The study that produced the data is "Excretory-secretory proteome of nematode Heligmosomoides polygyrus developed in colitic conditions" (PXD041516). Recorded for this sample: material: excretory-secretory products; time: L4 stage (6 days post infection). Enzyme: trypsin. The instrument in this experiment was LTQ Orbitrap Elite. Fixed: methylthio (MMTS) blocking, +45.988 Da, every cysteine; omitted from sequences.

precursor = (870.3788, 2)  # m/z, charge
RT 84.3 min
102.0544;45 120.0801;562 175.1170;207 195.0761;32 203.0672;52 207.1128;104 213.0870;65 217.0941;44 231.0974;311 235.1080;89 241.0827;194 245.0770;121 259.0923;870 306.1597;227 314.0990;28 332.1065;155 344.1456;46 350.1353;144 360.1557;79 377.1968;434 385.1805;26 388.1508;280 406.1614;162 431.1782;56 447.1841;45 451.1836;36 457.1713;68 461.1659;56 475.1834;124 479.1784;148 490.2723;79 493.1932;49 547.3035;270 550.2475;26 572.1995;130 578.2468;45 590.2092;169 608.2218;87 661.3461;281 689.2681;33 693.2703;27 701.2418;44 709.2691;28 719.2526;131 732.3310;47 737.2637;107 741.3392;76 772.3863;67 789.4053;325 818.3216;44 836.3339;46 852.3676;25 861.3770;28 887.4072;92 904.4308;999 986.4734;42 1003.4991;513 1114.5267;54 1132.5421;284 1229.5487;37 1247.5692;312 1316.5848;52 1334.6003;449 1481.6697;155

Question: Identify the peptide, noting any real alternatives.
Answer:
* EEFSDEVDQNGLAMR (0.99)

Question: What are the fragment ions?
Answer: 102.0544 a1, 120.0801 imm(F), 175.1170 y1, 203.0672 int SD, 207.1128 int FS-CO, 231.0974 a2, 235.1080 int FS, 241.0827 b2-H2O, 245.0770 int DE, 259.0923 b2, 306.1597 y2, 314.0990 int SDE-H2O, 332.1065 int SDE, 344.1456 int DEV, 350.1353 int FSD, 377.1968 y3, 388.1508 b3-H2O, 406.1614 b3, 431.1782 int SDEV, 475.1834 b4-H2O, 479.1784 int EFSD, 493.1932 b4, 547.3035 y5, 590.2092 b5-H2O, 608.2218 b5, 661.3461 y6, 709.2691 a6, 719.2526 b6-H2O, 732.3310 y13-H2O^2, 737.2637 b6, 741.3392 y13^2, 789.4053 y7, 818.3216 b7-H2O, 836.3339 b7, 861.3770 precursor-H2O^2, 887.4072 y8-NH3, 904.4308 y8, 986.4734 y9-NH3, 1003.4991 y9, 1114.5267 y10-H2O, 1132.5421 y10, 1229.5487 y11-H2O, 1247.5692 y11, 1316.5848 y12-H2O, 1334.6003 y12, 1481.6697 y13

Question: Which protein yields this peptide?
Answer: protein disulfide-isomerase (HPBE_LOCUS18372, A0A183G8Y5), residues 249 to 263.

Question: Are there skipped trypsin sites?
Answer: No, none.

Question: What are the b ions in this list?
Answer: b2, b3, b4, b5, b6 and b7.